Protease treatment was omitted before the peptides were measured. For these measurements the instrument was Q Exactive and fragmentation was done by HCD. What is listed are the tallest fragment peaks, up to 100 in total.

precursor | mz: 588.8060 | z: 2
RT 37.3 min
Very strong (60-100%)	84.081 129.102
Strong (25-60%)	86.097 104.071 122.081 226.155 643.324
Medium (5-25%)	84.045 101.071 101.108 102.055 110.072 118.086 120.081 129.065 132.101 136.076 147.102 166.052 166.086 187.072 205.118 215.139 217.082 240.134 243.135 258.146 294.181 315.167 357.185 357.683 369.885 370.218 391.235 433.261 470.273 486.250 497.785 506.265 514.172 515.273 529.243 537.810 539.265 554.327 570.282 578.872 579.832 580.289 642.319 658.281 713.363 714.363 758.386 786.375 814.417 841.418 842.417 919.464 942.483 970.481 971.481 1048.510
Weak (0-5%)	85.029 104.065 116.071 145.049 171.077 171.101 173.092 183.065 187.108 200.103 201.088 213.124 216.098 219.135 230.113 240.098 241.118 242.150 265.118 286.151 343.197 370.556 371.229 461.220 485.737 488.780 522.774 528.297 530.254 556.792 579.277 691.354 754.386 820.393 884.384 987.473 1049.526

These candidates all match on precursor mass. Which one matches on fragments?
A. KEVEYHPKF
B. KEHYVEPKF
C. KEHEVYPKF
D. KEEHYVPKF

The answer is A, KEVEYHPKF. Number of matched b and y ions: 12 for A, 8 for B, 8 for C and 8 for D.

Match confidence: firm, 99%
Explained peaks:
- y1, 166.09
- y2, 294.18
- y3, 391.24
- y4, 528.30
- y5, 691.35
- y6, 820.39
- y7, 919.46
- y8, 1048.51
- b2, 258.15
- b4, 486.25
- b6, 786.38
- b8^2+, 506.27
- b2-H2O, 240.13
- b2-NH3, 241.12
- a1, 101.11
- a6, 758.39
- parent-NH3^2+, 580.29
- VEYH internal, 529.24
- E-H2O immonium, 84.05
- K-NH3 immonium, 84.08
- E immonium, 102.06
- H immonium, 110.07
- F immonium, 120.08
- Y immonium, 136.08